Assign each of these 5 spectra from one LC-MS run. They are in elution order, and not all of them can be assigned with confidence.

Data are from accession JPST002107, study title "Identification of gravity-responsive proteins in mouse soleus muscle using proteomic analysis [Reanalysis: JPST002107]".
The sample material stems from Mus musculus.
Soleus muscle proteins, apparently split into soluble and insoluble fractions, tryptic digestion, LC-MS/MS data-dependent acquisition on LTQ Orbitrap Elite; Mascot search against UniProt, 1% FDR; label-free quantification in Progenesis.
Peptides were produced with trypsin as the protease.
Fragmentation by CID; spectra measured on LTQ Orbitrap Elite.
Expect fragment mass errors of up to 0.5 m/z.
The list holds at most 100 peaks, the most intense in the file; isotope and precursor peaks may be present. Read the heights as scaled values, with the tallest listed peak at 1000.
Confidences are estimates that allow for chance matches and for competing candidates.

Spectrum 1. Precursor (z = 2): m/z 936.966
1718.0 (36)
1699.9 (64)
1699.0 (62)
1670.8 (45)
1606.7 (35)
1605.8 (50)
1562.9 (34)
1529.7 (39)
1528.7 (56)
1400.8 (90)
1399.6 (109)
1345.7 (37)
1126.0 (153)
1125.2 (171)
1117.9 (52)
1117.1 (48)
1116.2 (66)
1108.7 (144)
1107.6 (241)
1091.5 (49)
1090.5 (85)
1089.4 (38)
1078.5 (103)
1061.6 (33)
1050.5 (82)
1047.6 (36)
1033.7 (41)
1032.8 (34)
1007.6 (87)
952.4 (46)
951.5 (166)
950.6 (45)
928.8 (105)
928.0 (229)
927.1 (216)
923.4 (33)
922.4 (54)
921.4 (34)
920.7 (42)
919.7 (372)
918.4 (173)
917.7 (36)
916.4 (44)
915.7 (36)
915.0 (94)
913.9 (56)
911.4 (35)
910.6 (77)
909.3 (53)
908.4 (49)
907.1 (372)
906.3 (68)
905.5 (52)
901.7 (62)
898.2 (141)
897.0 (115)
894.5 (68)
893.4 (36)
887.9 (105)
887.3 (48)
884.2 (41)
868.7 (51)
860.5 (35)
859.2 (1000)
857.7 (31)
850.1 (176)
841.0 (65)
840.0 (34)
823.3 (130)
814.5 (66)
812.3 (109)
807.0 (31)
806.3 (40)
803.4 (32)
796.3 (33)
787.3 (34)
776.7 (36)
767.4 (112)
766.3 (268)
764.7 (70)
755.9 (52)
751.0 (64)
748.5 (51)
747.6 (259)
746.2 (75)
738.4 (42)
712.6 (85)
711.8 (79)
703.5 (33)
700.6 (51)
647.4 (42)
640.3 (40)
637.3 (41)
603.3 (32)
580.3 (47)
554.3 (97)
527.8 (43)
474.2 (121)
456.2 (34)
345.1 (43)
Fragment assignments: none made
Putative IDs: unidentified

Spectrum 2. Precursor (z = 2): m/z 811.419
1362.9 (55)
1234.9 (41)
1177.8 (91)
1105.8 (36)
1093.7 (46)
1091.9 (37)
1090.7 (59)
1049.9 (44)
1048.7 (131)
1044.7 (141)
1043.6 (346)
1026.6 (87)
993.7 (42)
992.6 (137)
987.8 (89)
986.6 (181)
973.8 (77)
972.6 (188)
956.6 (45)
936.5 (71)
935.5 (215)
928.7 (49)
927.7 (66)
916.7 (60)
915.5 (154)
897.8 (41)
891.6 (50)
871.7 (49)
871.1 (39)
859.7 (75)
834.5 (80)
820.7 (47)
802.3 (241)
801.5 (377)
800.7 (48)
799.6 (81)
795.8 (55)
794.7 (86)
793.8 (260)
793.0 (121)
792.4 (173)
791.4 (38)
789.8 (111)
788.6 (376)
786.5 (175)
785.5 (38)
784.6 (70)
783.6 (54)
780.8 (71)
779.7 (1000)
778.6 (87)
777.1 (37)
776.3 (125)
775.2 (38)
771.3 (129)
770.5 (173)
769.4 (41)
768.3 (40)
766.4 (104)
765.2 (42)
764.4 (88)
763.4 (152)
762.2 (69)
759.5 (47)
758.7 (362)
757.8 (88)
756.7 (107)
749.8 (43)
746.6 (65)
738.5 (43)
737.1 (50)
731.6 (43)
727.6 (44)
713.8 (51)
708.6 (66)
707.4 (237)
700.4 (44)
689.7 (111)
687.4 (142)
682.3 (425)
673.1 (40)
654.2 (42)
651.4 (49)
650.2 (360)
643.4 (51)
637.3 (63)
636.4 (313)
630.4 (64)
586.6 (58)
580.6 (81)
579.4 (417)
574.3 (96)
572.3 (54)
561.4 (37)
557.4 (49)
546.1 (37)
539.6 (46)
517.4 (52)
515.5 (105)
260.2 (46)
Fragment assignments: none made
Putative IDs: unknown

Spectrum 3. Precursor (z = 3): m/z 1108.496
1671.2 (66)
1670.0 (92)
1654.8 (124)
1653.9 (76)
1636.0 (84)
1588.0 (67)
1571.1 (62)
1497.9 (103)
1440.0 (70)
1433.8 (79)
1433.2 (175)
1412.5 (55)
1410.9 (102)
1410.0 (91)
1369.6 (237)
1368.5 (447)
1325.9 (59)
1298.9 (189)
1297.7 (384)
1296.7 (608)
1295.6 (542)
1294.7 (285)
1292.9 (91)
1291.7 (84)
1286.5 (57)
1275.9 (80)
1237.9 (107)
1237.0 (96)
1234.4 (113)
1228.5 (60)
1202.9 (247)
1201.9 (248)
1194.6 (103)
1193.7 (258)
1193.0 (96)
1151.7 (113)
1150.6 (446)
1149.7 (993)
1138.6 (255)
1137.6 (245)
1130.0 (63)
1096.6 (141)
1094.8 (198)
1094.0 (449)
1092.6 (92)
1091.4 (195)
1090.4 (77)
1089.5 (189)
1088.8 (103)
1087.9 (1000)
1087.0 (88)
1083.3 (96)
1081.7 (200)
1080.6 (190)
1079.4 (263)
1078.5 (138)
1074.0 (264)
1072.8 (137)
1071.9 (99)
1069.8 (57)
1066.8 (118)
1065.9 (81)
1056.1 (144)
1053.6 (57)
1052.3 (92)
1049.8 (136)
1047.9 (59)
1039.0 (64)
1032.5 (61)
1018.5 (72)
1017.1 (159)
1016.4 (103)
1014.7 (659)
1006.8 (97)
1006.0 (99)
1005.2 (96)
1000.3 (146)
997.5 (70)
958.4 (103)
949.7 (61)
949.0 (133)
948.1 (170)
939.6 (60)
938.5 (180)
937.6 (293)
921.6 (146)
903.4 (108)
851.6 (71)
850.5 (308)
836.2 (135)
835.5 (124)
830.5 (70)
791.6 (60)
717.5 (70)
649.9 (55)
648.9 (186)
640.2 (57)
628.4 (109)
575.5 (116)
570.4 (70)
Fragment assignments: 570.4 [b5-H2O], 575.5 [y11++], 717.5 [b6-H2O], 835.5 [y15++], 850.5 [y8], 851.6 [y8 iso1], 903.4 [b7-H2O], 921.6 [b7], 937.6 [y9], 938.5 [y9 iso1], 948.1 [y17++], 1005.2 [b16-H2O++], 1016.4 [y18++], 1032.5 [b8-NH3], 1087.9 [b17++], 1137.6 [y20++], 1149.7 [y11], 1150.6 [y11 iso1], 1193.7 [b19++], 1201.9 [y21++], 1291.7 [b10], 1294.7 [y22++], 1296.7 [y12], 1297.7 [y12 iso1], 1368.5 [y23++], 1653.9 [b13], 1670.0 [y15]
Putative IDs:
1. EAEEEFWQNQHPQPYIFPDSPGGTSFER at M+1 [very low, 30%]
2. EAEEEFWQN(+0.98)QHPQPYIFPDSPGGTSFER [very low, 30%]
3. EAEEEFWQ(+0.98)NQHPQPYIFPDSPGGTSFER [very low, 20%]

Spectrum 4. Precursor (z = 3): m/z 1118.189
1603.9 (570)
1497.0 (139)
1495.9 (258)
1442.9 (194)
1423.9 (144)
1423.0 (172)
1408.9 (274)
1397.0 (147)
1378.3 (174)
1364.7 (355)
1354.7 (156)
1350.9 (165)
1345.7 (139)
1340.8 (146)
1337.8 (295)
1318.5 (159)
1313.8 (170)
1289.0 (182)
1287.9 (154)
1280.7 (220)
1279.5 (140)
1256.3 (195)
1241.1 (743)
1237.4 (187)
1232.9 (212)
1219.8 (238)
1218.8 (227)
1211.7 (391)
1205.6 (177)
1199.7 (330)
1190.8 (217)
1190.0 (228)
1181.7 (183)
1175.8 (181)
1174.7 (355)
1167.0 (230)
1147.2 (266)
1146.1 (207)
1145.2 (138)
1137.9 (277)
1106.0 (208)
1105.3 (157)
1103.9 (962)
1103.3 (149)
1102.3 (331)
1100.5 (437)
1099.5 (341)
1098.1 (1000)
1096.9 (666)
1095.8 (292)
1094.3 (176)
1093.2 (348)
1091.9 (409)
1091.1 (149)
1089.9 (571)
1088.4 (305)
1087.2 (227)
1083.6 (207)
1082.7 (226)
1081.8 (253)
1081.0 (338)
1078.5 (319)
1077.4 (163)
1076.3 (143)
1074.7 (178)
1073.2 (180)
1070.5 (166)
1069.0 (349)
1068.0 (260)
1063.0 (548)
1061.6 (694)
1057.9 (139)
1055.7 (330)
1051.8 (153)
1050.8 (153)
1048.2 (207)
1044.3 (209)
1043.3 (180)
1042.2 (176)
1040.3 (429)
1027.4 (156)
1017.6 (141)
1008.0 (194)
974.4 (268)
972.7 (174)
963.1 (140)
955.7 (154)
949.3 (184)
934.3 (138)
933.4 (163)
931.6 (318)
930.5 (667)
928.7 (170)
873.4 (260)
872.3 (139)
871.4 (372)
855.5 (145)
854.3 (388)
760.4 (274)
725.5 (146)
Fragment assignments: none made
Putative IDs: unidentified

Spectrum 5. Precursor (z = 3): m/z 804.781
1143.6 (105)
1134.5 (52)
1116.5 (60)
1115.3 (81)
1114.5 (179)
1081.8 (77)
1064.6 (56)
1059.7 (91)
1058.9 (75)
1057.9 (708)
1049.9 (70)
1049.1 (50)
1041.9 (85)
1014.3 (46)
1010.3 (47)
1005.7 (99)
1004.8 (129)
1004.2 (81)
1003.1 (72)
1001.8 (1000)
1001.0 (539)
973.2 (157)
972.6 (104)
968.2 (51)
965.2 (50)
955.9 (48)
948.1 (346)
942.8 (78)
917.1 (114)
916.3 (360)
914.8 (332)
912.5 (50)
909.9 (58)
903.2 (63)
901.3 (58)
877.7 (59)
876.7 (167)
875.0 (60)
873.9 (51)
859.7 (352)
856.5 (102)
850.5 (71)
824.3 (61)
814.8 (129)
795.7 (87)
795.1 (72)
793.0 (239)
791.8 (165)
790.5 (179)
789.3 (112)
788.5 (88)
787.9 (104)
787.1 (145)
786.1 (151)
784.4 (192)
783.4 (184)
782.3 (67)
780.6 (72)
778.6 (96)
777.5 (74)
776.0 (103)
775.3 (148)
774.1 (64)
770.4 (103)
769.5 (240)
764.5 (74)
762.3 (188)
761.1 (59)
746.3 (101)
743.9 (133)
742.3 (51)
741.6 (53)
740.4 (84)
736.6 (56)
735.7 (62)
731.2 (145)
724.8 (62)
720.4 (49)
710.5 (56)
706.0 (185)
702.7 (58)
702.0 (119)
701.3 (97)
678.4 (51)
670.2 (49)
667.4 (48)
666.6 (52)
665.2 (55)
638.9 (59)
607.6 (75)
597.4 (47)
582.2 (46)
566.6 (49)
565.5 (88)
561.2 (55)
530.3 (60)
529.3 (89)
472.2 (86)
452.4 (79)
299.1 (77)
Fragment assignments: 299.1 [b3], 529.3 [y9++], 582.2 [b6], 701.3 [y6], 762.3 [y20+++], 795.1 [y13++], 824.3 [b8], 856.5 [b15++], 859.7 [y14++], 916.3 [y15++], 972.6 [y16++], 1001.0 [y17++], 1057.9 [y18++], 1114.5 [y19++]
Putative IDs:
1. (+57.02)-AGLLGLLEEMRDDKLAQLITR [low, 50%]